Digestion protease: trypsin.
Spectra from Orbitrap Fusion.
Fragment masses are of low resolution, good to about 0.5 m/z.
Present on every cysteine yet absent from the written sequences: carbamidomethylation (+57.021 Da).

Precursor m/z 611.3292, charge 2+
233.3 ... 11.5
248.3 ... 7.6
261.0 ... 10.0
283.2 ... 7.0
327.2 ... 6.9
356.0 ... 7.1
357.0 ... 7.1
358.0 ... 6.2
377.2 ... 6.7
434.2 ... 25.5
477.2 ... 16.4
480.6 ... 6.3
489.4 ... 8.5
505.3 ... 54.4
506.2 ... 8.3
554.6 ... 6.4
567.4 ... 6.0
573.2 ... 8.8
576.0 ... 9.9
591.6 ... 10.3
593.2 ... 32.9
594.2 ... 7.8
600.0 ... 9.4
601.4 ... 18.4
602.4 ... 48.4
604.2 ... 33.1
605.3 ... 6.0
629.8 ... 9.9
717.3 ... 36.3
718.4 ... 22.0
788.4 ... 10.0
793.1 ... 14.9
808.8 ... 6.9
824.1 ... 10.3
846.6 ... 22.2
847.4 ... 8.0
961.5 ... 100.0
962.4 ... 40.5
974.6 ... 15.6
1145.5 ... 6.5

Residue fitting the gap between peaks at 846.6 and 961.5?
Peak-to-peak difference 114.9; matches aspartate (D), residue mass 115.0.

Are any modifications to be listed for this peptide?
Nope.

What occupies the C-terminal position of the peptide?
Lysine, K.

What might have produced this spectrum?
FLDELVAWTK
Confidence in the match: confident, 99%

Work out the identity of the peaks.
a2 at 233.3 | y2 at 248.3 | b2 at 261.0 | y3 at 434.2 | a4 at 477.2 | y4 or b4 at 505.3 | parent-H2O++ at 602.4 | y5 at 604.2 | y5 iso1 at 605.3 | y6 or b6 at 717.3 | b7 at 788.4 | y7 at 846.6 | y7 iso1 at 847.4 | y8 at 961.5 | y8 iso1 at 962.4 | b8 at 974.6

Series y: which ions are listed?
y2, y3, y5, y7 and y8.